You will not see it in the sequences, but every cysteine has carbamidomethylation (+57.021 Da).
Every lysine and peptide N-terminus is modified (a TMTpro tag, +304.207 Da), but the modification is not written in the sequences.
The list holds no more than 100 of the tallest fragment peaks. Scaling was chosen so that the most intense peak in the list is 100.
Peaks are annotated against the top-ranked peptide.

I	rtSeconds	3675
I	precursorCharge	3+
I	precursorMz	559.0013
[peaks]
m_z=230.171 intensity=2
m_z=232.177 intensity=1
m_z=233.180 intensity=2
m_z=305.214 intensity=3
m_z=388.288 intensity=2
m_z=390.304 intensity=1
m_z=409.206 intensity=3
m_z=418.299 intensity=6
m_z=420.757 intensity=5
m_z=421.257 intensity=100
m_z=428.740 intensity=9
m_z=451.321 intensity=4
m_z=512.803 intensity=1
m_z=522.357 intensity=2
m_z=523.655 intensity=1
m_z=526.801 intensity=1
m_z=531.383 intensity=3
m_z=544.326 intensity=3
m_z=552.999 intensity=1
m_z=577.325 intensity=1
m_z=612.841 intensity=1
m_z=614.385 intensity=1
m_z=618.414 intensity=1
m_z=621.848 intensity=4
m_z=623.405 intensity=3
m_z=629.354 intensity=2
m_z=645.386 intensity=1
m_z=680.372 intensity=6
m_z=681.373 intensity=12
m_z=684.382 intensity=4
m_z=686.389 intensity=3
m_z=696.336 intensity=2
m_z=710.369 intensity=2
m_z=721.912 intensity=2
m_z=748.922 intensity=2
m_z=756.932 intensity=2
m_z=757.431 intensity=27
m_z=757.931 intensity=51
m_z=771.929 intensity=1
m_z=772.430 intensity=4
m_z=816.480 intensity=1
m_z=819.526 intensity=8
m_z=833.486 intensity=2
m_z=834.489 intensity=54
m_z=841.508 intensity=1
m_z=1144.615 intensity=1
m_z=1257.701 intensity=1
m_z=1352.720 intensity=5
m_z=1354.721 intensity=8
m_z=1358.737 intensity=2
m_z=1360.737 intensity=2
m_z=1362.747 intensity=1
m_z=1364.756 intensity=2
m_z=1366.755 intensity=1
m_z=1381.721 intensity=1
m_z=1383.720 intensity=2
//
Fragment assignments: no ion series assigned
Candidate: unassigned

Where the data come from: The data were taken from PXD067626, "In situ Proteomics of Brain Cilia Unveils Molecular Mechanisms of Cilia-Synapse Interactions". The material is from Mus musculus. Sample conditions: extract: streptavidin-enriched biotinylated proteins; fraction: fraction 8. The peptides result from digestion with trypsin. Fragmented using HCD.